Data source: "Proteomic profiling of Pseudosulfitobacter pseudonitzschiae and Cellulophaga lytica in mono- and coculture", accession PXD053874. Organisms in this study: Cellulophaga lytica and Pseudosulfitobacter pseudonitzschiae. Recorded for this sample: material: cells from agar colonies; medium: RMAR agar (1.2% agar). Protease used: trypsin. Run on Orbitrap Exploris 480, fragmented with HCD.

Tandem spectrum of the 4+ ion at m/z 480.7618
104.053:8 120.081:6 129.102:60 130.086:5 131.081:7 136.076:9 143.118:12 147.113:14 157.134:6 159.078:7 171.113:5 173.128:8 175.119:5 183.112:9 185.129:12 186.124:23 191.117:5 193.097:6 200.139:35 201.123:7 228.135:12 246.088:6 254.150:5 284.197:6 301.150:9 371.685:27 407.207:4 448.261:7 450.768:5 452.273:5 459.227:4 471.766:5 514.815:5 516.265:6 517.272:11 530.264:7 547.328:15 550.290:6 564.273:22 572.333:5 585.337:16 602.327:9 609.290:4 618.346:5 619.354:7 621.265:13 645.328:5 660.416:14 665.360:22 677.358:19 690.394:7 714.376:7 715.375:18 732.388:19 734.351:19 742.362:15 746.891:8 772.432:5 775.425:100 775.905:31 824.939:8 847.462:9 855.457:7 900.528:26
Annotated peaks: 175.119: y1+, 619.354: y5+, 690.394: y6+, 900.528: y8+, 450.768: y8++, 514.815: y9++, 572.333: y10++, 665.360: y12++, 746.891: y13++, 517.272: y14+++, 824.939: y15++, 550.290: y15+++, 201.123: b2+, 602.327: y5-NH3+, 183.112: b2-H2O+, 254.150: b3-H2O+, 173.128: a2+, 136.076: Y immonium
Proposed sequence: LSAVGYGEDKPIATNKTR [99%]
Theoretical neutral mass: 1919.0112 Da; Bond coverage: 11 of 17; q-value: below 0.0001; Protein match: OmpA/MotB domain protein (Celly_1243, F0RGP2); Position in protein: 420-437; Neutral mass: 1919.018 Da